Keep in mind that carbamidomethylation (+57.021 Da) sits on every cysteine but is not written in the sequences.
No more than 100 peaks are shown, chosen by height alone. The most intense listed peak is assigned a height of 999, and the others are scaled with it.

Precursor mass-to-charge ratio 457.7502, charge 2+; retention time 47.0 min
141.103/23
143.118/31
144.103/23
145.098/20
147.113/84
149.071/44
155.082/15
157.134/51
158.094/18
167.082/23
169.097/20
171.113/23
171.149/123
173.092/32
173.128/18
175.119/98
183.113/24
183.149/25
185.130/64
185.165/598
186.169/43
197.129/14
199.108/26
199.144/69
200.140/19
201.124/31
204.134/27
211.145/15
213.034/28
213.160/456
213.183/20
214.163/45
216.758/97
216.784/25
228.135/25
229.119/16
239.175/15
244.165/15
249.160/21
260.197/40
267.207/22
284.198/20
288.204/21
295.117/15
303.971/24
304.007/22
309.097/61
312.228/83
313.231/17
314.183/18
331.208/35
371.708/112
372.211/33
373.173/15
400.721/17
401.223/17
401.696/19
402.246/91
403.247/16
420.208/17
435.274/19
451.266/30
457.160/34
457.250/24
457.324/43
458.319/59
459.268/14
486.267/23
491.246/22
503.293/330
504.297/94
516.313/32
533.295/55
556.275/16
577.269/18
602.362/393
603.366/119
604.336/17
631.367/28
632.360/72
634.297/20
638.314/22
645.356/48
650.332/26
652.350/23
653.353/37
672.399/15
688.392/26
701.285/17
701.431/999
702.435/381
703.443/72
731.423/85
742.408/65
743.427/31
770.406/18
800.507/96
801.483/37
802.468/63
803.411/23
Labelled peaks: 145.098 = a2, 155.082 = b2-18, 158.094 = y1-17, 173.092 = b2, 175.119 = y1, 288.204 = y2, 371.708 = y6^2, 372.211 = y6^2 iso1, 516.313 = y4, 645.356 = y5, 742.408 = y6
Best match: ATPEDLIR - fairly confident
Monoisotopic mass: 913.4869 Da
Bonds covered: 5 of 7
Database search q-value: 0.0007
Protein: Spindle and centriole-associated protein 1 (SPICE1, Q2T9X8)
Species: Bos taurus
Observed mass: 913.486 Da

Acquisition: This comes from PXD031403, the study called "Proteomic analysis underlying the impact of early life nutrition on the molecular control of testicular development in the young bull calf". Species sampled: Bos taurus. Testis tissue homogenized, digested with PreOmics iST kit; label-free DDA on Q Exactive HF-X with M-Class UPLC, C18 column, 85 min gradient. The sample: material: testes parenchyma. Enzyme used for proteolysis: trypsin. Fragmented by HCD.